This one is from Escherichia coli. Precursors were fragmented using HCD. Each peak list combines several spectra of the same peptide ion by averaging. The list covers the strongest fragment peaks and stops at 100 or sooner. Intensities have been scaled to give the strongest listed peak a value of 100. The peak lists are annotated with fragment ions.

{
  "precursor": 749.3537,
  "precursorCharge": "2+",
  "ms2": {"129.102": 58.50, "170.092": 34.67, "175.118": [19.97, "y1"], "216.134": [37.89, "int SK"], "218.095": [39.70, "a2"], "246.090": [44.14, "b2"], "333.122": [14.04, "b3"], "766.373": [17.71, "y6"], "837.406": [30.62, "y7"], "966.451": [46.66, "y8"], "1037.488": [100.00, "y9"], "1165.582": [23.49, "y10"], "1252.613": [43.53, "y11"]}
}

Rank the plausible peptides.
NMSKAEAFEESVR (prob. 99%)

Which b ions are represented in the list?
b2 and b3.

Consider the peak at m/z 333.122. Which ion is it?
Ion: b3. m/z: 333.122. Corresponds to the first 3 residues (NMS), charge 1+.

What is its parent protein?
Oligopeptide transport ATP-binding protein OppD (oppD, P76027), residues 136 to 148.